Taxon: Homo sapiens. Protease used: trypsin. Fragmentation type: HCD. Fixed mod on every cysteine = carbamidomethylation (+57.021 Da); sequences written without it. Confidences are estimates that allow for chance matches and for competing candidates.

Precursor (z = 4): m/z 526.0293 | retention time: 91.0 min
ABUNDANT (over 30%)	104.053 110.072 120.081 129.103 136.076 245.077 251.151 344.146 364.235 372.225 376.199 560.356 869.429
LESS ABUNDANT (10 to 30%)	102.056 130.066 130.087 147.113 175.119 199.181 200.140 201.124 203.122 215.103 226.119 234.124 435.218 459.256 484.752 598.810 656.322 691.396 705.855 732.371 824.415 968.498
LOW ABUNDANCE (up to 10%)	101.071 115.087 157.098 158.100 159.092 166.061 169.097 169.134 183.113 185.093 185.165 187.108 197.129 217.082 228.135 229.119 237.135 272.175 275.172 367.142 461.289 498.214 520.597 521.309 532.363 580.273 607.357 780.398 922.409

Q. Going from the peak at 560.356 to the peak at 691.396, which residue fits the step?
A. The gap equals 131.040 and corresponds to methionine (M), which has a residue mass of 131.040.

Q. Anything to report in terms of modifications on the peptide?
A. No.

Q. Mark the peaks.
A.
m/z 101.071: imm(Q)
m/z 102.056: imm(E)
m/z 104.053: imm(M)
m/z 110.072: imm(H)
m/z 129.103: y1-H2O
m/z 130.087: y1-NH3
m/z 147.113: y1
m/z 157.098: internal SP-CO
m/z 169.134: internal PV-CO
m/z 183.113: internal LS-H2O
m/z 185.093: internal SP
m/z 187.108: internal VD-CO
m/z 197.129: internal PV
m/z 201.124: internal LS
m/z 215.103: internal VD
m/z 217.082: internal DE-CO
m/z 226.119: internal PQ
m/z 229.119: internal EV
m/z 237.135: internal VH
m/z 245.077: internal DE
m/z 251.151: b2
m/z 275.172: y2
m/z 344.146: internal VDE
m/z 364.235: b3
m/z 372.225: y3
m/z 435.218: y7 2+
m/z 459.256: y4
m/z 461.289: b4
m/z 484.752: y8 2+
m/z 498.214: internal HCLS
m/z 532.363: a5
m/z 560.356: b5
m/z 598.810: y10 2+
m/z 656.322: y11 2+
m/z 691.396: b6
m/z 705.855: y12 2+
m/z 732.371: y6
m/z 869.429: y7
m/z 968.498: y8

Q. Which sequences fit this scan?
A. {"LHIPVMVDEVVHCLSPQK": "99%"}